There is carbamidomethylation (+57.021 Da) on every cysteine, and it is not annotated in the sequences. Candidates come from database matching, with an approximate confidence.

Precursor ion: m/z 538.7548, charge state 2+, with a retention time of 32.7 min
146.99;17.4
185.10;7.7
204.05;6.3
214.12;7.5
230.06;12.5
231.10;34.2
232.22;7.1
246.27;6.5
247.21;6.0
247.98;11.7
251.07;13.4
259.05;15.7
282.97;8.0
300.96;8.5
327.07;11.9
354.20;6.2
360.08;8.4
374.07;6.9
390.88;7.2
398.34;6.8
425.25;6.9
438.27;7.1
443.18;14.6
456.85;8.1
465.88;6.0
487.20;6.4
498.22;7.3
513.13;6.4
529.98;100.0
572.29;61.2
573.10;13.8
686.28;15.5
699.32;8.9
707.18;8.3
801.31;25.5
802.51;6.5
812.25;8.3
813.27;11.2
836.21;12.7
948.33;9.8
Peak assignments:
146.99 → y1 +K
246.27 → y2 +V
360.08 → y3 +N
572.29 → y5 +PD
686.28 → y6 +N
801.31 → y7 +D
948.33 → y8 +F
259.05 → b2-NH3
374.07 → b3-NH3
487.20 → b4-H2O
813.27 → b7-H2O
247.98 → a2
529.98 → p-H2O^2
573.10 → y5+i
802.51 → y7+i
What it could be:
1. QFDNPDNVK, 99%
Elemental formula: C46H69N13O17
Matched intensity: 57%
Bonds covered: 7 of 8
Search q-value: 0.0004
Source protein: Cysteine synthase (cysK, D6GPW2)
Position in protein: 142-150
Order not shown by the fragments: P5-D6

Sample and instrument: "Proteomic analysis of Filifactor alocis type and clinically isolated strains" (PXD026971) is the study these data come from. The sample analysed here came from Filifactor alocis. Sample details: material: cells; medium: fastidious anaerobe agar; time: 3 days; extract: tryptic digest (PreOmics iST). For digestion, trypsin was used. Instrument = Orbitrap Fusion; fragmentation = HCD. Fragment m/z values are accurate only to about 0.5.